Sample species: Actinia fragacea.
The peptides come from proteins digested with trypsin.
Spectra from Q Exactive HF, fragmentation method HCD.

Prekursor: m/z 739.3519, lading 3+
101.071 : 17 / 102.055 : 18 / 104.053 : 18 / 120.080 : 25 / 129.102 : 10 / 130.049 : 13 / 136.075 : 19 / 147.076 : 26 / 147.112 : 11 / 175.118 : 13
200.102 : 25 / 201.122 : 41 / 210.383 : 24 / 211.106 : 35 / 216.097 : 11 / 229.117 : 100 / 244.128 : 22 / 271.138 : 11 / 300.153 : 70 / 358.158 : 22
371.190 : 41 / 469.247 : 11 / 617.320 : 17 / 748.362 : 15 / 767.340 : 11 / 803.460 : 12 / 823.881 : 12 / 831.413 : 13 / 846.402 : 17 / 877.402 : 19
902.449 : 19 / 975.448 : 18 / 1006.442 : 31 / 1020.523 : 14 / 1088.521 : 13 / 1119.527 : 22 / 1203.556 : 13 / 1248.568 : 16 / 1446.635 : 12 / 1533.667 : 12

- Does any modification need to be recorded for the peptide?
  Yes, it has acetylation on the N-terminus.

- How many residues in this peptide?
  A total of 20 residues.

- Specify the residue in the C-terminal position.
  Lysine [K].

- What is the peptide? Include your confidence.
  (ac)-SVAAAQLSNEDLETEFHNAK (99%)

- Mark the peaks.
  {"b2": 229.117, "b3": 300.153, "b4": 371.190, "a2": 201.122, "b2-H2O": 211.106, "Imm-F": 120.080, "int. AQ": 200.102, "int. EDL": 358.158, "a1": 102.055, "y8": 975.448, "Imm-Q": 101.071, "y7": 846.402, "y9": 1088.521, "b1": 130.049, "y10": 1203.556, "y13": 1533.667, "y14++": 823.881, "y12": 1446.635, "y1": 147.112, "int. AAQ": 271.138, "y4": 469.247, "y13++": 767.340, "y1-H2O": 129.102}